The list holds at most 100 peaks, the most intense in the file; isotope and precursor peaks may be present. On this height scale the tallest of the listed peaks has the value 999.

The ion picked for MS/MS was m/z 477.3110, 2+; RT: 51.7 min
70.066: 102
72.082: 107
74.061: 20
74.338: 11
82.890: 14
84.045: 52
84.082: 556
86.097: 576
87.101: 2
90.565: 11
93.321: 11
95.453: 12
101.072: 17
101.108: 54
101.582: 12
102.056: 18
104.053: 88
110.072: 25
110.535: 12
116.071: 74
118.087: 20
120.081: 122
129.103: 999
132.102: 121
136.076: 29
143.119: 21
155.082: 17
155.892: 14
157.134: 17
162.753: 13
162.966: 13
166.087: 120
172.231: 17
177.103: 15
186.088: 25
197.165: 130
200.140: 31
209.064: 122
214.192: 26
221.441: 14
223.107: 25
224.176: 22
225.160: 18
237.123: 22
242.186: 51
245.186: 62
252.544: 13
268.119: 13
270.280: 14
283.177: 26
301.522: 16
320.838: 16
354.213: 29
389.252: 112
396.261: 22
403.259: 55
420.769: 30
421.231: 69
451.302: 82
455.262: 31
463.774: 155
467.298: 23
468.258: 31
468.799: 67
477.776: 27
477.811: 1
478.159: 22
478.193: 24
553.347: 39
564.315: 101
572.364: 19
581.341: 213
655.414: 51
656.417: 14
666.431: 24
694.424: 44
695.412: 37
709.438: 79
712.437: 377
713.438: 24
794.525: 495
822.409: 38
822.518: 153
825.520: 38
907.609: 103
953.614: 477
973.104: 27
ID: KIGPKANLL
Confidence: uncertain
Other candidates: KLTTHKII - uncertain
Marked peaks (best match): 132.102 -> y1, 245.186 -> y2, 655.414 -> y6, 712.437 -> y7, 825.520 -> y8, 242.186 -> b2, 396.261 -> b4, 709.438 -> b7, 822.518 -> b8, 695.412 -> y7-NH3, 224.176 -> b2-H2O, 225.160 -> b2-NH3, 101.108 -> a1, 214.192 -> a2, 794.525 -> a8, 468.799 -> parent-NH3^2+, 953.614 -> parent, 283.177 -> int. GPK, 354.213 -> int. GPKA, 70.066 -> immonium P, 84.082 -> immonium K-NH3, 86.097 -> immonium L/I, 87.101 -> immonium L/I M+1, 656.417 -> y6 M+1, 713.438 -> y7 M+1

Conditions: The origin of the sample is Homo sapiens. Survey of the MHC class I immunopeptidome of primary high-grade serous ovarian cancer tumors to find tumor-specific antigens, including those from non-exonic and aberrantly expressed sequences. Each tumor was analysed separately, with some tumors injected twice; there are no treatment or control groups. Conditions of this sample: material: ovarian tumor tissue; clinical group: high-grade serous ovarian carcinoma; extract: MHC class I immunoprecipitated peptides (W6/32). The peptides under study were measured in the absence of a protease digestion step. MS/MS acquired on Q Exactive HF.